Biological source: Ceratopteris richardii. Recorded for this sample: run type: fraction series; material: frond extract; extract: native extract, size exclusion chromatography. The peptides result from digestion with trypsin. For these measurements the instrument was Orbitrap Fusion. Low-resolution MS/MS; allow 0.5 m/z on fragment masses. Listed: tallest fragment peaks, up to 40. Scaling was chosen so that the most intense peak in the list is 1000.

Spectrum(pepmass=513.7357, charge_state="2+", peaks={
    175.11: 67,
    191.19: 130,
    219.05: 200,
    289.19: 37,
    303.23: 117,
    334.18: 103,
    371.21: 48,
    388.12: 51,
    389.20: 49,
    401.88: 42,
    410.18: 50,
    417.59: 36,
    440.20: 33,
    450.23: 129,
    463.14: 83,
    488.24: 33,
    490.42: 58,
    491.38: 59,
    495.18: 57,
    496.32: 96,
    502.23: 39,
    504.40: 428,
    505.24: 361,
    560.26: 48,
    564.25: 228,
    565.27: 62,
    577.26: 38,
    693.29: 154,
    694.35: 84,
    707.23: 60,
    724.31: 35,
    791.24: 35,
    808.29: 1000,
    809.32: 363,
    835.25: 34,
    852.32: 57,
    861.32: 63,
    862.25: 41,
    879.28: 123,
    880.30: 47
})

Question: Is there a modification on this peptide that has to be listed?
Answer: No, none.

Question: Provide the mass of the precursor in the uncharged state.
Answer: 1025.457 Da, from (m/z − 1.00728) × 2.

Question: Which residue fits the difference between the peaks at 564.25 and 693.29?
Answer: The interval measures 129.04 and matches glutamate (E), residue mass 129.04.

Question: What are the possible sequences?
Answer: FADENFQR, 99%

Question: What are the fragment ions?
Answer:
175.11 → y1
191.19 → a2
219.05 → b2
303.23 → y2
334.18 → b3
440.20 → y7²⁺
450.23 → y3
463.14 → b4
504.40 → p-H2O²⁺
560.26 → b5-NH3
564.25 → y4
565.27 → y4 M+1
577.26 → b5
693.29 → y5
694.35 → y5 M+1
707.23 → b6-NH3
724.31 → b6
791.24 → y6-NH3
808.29 → y6
809.32 → y6 M+1
835.25 → b7-NH3
852.32 → b7
861.32 → y7-H2O
879.28 → y7
880.30 → y7 M+1

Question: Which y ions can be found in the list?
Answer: y1, y2, y3, y4, y5, y6 and y7.

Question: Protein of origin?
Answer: Peptidyl-prolyl cis-trans isomerase (KP509_01G091900, A0A8T2VLW3), residues 90 to 97.

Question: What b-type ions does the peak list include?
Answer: b2, b3, b4, b5, b6 and b7.